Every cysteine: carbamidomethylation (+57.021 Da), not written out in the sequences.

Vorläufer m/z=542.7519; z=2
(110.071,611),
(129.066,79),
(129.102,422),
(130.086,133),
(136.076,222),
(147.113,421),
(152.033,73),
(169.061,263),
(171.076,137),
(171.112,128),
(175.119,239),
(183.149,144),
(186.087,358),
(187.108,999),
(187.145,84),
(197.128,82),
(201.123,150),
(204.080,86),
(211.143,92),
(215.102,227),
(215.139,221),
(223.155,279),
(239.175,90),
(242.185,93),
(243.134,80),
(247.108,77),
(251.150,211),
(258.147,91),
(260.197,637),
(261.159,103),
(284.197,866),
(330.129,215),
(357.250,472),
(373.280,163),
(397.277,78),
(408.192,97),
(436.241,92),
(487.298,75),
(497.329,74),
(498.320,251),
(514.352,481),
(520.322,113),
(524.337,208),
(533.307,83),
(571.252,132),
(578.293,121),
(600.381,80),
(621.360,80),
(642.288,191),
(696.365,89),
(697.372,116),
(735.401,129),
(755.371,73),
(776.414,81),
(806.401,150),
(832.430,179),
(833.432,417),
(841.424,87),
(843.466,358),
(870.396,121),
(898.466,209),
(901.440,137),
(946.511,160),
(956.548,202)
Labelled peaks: 187.108 = a2; 129.102 = y1-H2O; 147.113 = y1; 215.102 = b2; 136.076 = imm. Y; 330.129 = b3; 642.288 = y5; 806.401 = y7-CH4SO; 130.086 = y1-NH3; 571.252 = y4; 578.293 = y5-CH4SO; 870.396 = y7; 261.159 = y2; 408.192 = y3; 755.371 = y6
Putative peptide: DVDIAYM[Oxidation]NK [confident]
Modifications: oxidation on M7; Calculated mass: 1083.4907 Da; Share of listed intensity explained: 27%

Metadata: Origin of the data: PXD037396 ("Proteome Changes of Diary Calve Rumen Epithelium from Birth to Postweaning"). Derived from Bos taurus. Recorded for this sample: strain: Holstein; material: rumen epithelium. The proteins underwent trypsin digestion. Acquisition: HCD on Q Exactive HF.